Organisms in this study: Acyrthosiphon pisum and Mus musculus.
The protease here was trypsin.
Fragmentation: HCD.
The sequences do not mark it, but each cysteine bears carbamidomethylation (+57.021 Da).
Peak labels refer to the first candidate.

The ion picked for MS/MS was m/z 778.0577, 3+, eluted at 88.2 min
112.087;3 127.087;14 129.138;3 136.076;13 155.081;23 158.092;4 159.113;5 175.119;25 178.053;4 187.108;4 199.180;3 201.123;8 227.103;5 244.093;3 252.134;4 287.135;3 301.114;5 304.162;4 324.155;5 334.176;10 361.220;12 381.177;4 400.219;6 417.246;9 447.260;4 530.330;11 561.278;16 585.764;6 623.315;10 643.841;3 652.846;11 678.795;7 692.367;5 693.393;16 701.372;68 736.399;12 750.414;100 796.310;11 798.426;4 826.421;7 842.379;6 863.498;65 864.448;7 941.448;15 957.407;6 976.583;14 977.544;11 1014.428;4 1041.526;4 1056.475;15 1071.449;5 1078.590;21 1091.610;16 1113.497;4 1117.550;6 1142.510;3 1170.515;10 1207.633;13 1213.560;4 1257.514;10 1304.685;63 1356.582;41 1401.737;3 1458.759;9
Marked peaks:
  175.119 y1
  304.162 y2
  417.246 y3
  530.330 y4
  693.393 y5
  750.414 y6
  863.498 y7
  976.583 y8
  1091.610 y9
  187.108 b2
  561.278 b4
  826.421 b7
  941.448 b8
  1056.475 b9
  1113.497 b10
  1170.515 b11
  585.764 b11 2+
  1356.582 b13
  678.795 b13 2+
  158.092 y1-NH3
  287.135 y2-NH3
  400.219 y3-NH3
  159.113 a2
  798.426 a7
  244.093 internal-GAD
  301.114 internal-DGGA
  334.176 internal-LGY
  381.177 internal-PPAD
  447.260 internal-ILGY
  112.087 imm(R-NH3)
  136.076 imm(Y)
Suggested sequence: VSW(diox)RPPADDGGADILGYILER
Posterior probability: 85%
Chemical formula: C103H158N28O34
Calculated monoisotopic mass: 2331.1495 Da
Precursor error: +0.7 ppm
Bonds covered: 16 of 20
Source protein: Titin (Ttn, A2ASS6)
Protein positions: 32036-32056
Order not shown by the fragments: V1-S2, W3-R4, P5-A7